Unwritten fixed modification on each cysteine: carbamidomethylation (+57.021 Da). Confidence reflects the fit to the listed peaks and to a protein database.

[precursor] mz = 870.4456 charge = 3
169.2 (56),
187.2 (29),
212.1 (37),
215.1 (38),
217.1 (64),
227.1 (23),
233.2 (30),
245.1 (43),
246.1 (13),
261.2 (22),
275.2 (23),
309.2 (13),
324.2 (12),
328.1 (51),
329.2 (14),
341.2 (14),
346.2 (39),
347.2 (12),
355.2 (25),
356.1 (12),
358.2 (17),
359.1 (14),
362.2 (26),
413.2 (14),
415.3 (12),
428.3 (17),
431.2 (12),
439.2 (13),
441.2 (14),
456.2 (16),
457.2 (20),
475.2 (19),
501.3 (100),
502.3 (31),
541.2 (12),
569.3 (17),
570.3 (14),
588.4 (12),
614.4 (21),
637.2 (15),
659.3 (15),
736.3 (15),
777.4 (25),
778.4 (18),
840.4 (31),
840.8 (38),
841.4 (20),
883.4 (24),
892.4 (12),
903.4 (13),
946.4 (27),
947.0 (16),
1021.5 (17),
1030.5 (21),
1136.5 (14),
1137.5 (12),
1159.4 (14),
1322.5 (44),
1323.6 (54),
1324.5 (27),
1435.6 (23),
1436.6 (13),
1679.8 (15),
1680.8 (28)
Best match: LMTIFLPNPFLGEDEDYLPEKK, high, 99%
Mods: none | Chemical formula: C122H185N25O36S | Calculated monoisotopic mass: 2608.3135 Da | Backbone bonds with an ion: 13 of 21 | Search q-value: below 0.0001 | Source protein: Putative iron-sulfur cluster-binding protein (Tery_0844, Q117S0) | Protein positions: 145-166 | Order taken from the database: L1-M2, I4-L6, P7-N8, P9-F10, G12-E13, P19-E20
Assignments: a2 = 217.1, b2-H2O = 227.1, b2 = 245.1, y2 = 275.2, b3-H2O = 328.1, b3 = 346.2, a4 = 431.2, b4-H2O = 441.2, y4 = 501.3, y4 iso1 = 502.3, y5 = 614.4, y6 = 777.4, y14++ = 840.8, y7 = 892.4, y16++ = 946.4, y8 = 1021.5, y9 = 1136.5, y9 iso1 = 1137.5, y11 = 1322.5, y12 = 1435.6, y12 iso1 = 1436.6, y14 = 1679.8

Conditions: Material from Trichodesmium erythraeum IMS101 was analysed. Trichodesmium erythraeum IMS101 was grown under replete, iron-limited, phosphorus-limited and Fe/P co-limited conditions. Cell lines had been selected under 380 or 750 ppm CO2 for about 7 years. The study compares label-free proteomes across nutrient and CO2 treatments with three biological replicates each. Sample details: strain: IMS101. Proteolytic enzyme: trypsin. MS used: Orbitrap Fusion. Fragment tolerance: 0.5 m/z.